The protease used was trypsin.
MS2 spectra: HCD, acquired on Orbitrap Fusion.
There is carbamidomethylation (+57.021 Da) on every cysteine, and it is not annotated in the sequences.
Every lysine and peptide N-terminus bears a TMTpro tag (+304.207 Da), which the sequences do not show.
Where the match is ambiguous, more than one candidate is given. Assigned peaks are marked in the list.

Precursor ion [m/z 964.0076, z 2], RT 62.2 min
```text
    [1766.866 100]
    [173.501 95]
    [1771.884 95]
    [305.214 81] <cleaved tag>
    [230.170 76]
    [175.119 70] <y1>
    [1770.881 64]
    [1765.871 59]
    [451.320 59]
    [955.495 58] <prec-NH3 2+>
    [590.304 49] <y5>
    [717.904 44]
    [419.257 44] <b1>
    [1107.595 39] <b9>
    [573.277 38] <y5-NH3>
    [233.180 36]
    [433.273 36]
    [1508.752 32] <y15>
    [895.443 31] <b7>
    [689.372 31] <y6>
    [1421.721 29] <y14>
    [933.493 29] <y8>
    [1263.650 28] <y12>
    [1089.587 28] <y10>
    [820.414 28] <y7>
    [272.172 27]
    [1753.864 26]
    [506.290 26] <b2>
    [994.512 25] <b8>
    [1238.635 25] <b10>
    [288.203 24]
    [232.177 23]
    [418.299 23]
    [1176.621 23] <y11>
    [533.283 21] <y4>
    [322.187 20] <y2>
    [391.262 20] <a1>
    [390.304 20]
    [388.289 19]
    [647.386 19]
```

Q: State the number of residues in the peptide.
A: Length: 16 residues.

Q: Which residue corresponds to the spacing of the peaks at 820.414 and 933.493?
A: Difference 113.079, in line with leucine or isoleucine (L/I) (residue mass 113.084).

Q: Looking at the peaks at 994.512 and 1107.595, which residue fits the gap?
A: The gap amounts to 113.083; the matching residue is leucine or isoleucine (L/I) at residue mass 113.084.

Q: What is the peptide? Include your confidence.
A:
  NSGTSSGVLMVGPNFR	0.99